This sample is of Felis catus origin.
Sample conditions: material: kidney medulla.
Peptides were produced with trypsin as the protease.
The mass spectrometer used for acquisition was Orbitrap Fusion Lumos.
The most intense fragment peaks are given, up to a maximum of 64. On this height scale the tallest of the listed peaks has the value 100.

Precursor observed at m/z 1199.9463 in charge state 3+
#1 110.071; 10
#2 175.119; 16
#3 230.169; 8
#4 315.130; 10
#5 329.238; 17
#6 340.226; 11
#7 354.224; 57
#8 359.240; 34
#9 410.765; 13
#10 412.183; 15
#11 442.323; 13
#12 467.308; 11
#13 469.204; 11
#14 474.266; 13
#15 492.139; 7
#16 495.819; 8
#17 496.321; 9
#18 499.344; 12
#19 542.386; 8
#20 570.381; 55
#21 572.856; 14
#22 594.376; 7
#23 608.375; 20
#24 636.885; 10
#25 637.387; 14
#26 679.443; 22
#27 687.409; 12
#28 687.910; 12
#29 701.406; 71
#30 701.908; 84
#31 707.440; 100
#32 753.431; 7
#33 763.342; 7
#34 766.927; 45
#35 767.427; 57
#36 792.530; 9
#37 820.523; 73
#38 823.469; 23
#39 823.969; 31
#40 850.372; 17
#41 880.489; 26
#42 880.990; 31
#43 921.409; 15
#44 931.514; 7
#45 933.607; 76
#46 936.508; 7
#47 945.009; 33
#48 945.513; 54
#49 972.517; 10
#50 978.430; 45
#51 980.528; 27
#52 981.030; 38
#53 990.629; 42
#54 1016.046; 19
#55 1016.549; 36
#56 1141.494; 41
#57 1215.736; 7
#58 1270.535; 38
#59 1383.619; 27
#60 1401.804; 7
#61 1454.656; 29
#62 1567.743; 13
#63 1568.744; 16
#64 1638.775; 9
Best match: (+229.16)-VLGAHILGPGAGEMINEAALALEYGASC(+57.02)EDIAR (prob. 99%)
Molecular formula: C153[13C]4H254N41[15N]O50S2
Precursor mass error: +0.0 ppm
Bond coverage: 29 of 32
Source protein: Dihydrolipoyl dehydrogenase (DLD, A0ABI7X6D9)
Protein positions: 450-482
Taxon: Felis catus
Observed mass: 3596.817 Da
Stretches of unproven order: P9-G10, C28-E29, I31-A32
Fragment ions: 175.119 [y1] | 359.240 [y3] | 474.266 [y4] | 763.342 [y6] | 850.372 [y7] | 921.409 [y8] | 978.430 [y9] | 1141.494 [y10] | 1270.535 [y11] | 1383.619 [y12] | 1454.656 [y13] | 1567.743 [y14] | 1638.775 [y15] | 329.238 [b1] | 442.323 [b2] | 499.344 [b3] | 570.381 [b4] | 707.440 [b5] | 354.224 [b5^2+] | 820.523 [b6] | 410.765 [b6^2+] | 933.607 [b7] | 467.308 [b7^2+] | 990.629 [b8] | 495.819 [b8^2+] | 572.856 [b10^2+] | 1215.736 [b11] | 608.375 [b11^2+] | 636.885 [b12^2+] | 1401.804 [b13] | 701.406 [b13^2+] | 766.927 [b14^2+] | 823.469 [b15^2+] | 880.489 [b16^2+] | 945.009 [b17^2+] | 980.528 [b18^2+] | 1016.046 [b19^2+] | 542.386 [a4] | 679.443 [a5] | 792.530 [a6] | 315.130 [int. NEA] | 412.183 [int. PGAGE] | 492.139 [int. SC(+57.02)ED] | 110.071 [immonium H] | 230.169 [intact tag] | 496.321 [b8^2+ isotope] | 637.387 [b12^2+ isotope] | 701.908 [b13^2+ isotope] | 767.427 [b14^2+ isotope] | 823.969 [b15^2+ isotope] | 880.990 [b16^2+ isotope] | 945.513 [b17^2+ isotope] | 981.030 [b18^2+ isotope] | 1016.549 [b19^2+ isotope] | 1568.744 [y14 isotope]